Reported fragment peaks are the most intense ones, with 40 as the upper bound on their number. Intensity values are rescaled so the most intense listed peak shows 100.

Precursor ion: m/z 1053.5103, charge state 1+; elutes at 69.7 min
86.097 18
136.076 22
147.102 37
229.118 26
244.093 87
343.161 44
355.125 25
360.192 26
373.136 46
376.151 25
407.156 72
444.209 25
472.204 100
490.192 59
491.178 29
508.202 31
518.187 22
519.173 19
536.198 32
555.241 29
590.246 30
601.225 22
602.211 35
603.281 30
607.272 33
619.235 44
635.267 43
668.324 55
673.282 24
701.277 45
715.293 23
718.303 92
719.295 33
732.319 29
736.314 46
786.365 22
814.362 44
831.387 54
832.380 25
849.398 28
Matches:
1) VENEYTISV, probability 99%
PTMs: none
Formula: C46H72N10O18
Calculated monoisotopic mass: 1052.5026 Da
Precursor mass error: +0.4 ppm
Protein's organism: Homo sapiens
Measured neutral mass: 1052.503 Da
Stretches of unproven order: V1-E2, S8-V9
Labelled peaks: b4 472.204 | b6-H2O 718.303 | internal NEY 407.156 | b7-H2O 831.387 | internal ENE 373.136 | b6 736.314 | b3 343.161 | b5 635.267 | b6-NH3 719.295 | a5 607.272 | internal ENEY 536.198 | internal NEYT 508.202 | b7 849.398 | b2 229.118 | internal ENE-H2O 355.125 | b7-NH3 832.380 | a4 444.209 | Y immonium 136.076 | L/I immonium 86.097

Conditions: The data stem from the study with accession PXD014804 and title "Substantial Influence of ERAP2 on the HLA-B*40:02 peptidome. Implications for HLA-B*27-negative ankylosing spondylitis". Derived from Homo sapiens. The sample: strain: HMy2.C1R transfected with HLA-B*40:02; material: B lymphoblastoid cells; extract: HLA class I-bound peptides (W6/32 immunoaffinity, acid elution). These peptides were analyzed without prior protease digestion. The measurements used Q Exactive as the mass spectrometer and HCD for fragmentation.